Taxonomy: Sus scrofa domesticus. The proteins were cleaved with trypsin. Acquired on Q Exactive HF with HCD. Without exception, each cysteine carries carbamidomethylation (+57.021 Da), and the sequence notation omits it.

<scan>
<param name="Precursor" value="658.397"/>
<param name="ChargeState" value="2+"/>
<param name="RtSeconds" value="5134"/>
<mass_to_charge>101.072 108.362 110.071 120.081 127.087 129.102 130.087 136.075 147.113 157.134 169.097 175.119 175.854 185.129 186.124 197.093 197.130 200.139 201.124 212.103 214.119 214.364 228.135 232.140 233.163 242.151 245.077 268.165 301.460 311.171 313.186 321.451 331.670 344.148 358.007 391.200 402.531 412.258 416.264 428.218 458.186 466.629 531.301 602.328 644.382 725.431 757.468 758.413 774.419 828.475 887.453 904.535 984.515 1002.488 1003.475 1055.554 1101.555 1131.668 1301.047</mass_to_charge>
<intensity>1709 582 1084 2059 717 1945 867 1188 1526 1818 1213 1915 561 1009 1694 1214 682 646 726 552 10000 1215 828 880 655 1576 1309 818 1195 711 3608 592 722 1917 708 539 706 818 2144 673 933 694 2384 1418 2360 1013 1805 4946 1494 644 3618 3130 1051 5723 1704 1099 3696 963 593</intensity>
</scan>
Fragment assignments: y1 147.113, y5 531.301, y6 644.382, y7 757.468, y8 904.535, y10 1131.668, b2 185.129, b3 313.186, b4 412.258, y1-H2O 129.102, y1-NH3 130.087, a2 157.134, internal-LGG 228.135, imm(Q) 101.072, imm(F) 120.081
Candidates, best first: {"AIQVFLLGGNRK": "99%"}
Modifications: none; Chemical formula: C60H102N18O15; Calculated monoisotopic mass: 1314.7772 Da; Bond coverage: 7 of 11; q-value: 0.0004; Order taken from the database: A1-I2, G8-R11